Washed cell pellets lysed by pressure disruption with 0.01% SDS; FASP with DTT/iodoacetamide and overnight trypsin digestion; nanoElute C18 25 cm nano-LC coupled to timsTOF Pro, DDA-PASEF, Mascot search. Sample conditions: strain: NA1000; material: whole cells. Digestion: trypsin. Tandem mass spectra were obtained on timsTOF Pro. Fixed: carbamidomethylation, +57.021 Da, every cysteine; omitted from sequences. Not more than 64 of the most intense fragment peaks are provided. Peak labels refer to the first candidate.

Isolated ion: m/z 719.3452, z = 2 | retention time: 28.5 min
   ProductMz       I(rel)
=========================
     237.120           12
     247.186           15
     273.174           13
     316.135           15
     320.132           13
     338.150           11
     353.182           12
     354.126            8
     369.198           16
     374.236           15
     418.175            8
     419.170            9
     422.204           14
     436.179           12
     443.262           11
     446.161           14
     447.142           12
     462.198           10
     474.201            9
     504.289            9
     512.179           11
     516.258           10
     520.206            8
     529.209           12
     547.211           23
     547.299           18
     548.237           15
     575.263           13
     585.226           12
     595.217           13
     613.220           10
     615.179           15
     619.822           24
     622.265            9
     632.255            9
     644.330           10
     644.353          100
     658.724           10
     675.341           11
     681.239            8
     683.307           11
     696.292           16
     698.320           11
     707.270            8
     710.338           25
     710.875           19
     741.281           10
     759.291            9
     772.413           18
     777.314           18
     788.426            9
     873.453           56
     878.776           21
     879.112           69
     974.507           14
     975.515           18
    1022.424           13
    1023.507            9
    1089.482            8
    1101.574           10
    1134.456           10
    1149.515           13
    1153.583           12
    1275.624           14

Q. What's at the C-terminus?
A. R, that is, arginine.

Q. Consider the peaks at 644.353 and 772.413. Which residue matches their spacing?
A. The residue mass of glutamine (Q) is 128.059, which matches the gap of 128.060.

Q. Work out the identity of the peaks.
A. 547.299 y5, 644.353 y6 +P, 772.413 y7 +Q, 873.453 y8 +T, 974.507 y9 +T, 1022.424 b9, 446.161 b4-H2O, 547.211 b5-H2O, 710.338 prec-H2O++, 436.179 internal GNYT

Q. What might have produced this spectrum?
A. EGNYTTQPMAGLR, probability 0.99

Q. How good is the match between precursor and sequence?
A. The calculated value is m/z 719.3432, and the resulting error is +2.8 ppm.